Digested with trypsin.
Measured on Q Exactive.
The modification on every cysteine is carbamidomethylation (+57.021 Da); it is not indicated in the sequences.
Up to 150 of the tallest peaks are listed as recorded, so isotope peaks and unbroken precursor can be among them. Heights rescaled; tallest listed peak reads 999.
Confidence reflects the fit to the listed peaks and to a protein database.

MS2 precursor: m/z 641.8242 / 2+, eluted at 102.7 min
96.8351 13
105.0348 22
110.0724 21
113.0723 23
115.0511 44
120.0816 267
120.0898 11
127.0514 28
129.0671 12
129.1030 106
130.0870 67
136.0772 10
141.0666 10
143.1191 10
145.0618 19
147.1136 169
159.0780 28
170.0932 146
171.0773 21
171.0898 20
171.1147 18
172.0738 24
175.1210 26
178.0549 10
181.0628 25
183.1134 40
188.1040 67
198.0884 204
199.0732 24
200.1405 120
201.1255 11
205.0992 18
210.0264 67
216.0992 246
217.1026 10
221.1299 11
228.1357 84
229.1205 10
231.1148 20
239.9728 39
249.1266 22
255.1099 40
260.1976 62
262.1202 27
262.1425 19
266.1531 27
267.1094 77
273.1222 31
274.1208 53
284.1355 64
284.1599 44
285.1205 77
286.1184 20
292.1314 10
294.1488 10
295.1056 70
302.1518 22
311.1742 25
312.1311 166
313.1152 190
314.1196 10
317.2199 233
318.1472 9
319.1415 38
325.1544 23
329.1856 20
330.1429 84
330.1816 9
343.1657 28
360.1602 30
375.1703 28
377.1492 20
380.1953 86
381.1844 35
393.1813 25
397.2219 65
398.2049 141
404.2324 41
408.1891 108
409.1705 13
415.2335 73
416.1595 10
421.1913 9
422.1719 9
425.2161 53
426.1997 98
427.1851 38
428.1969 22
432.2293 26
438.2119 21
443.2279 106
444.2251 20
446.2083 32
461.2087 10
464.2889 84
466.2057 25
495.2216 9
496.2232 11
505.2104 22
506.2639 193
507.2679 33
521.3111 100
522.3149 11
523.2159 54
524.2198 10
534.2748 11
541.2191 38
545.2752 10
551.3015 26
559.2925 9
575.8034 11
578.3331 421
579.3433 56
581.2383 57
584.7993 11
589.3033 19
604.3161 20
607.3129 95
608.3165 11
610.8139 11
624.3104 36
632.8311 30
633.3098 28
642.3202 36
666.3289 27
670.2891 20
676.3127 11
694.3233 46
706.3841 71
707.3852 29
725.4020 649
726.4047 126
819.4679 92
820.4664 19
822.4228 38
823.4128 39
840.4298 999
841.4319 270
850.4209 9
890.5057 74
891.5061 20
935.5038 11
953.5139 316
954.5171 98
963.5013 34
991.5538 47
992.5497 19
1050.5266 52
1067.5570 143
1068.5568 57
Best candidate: GGTNLDFGGFGLK
Estimated confidence: firm
Mods: none
Chemical formula: C58H87N15O18
Calculated mass: 1281.6354 Da
Precursor error: -1.2 ppm
Intensity explained: 65%
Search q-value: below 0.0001
Observed mass: 1281.634 Da
Fragment annotation: b2 = 115.0511, imm(F) = 120.0816, y1-H2O = 129.1030, y1-NH3 = 130.0870, internal GT-H2O = 141.0666, internal GL-CO = 143.1191, y1 = 147.1136, internal GT = 159.0780, internal GL = 171.1147, a3 = 188.1040, b3-H2O = 198.0884, internal NL-CO = 200.1405, internal LD-CO = 201.1255, internal FG = 205.0992, b3 = 216.0992, b3 isotope = 217.1026, internal NL = 228.1357, internal LD = 229.1205, internal GTN-H2O = 255.1099, y2 = 260.1976, internal FGG = 262.1202, internal GTN = 273.1222, internal TNL-H2O = 311.1742, b4-H2O = 312.1311, b4-NH3 = 313.1152, b4-NH3 isotope = 314.1196, y3 = 317.2199, internal GGFG = 319.1415, internal TNL = 329.1856, b4 = 330.1429, internal NLD = 343.1657, internal DFGG = 377.1492, a5 = 415.2335, b5-H2O = 425.2161, b5-NH3 = 426.1997, b5 = 443.2279, y4 = 464.2889, y5 = 521.3111, y5 isotope = 522.3149, y11-H2O++ = 575.8034, y6 = 578.3331, y12-H2O++ = 604.3161, p-NH3++ = 633.3098, y7 = 725.4020, y7 isotope = 726.4047, y8-H2O = 822.4228, y8 = 840.4298, y8 isotope = 841.4319, y9-H2O = 935.5038, y9 = 953.5139, y9 isotope = 954.5171, y10-NH3 = 1050.5266, y10 = 1067.5570, y10 isotope = 1068.5568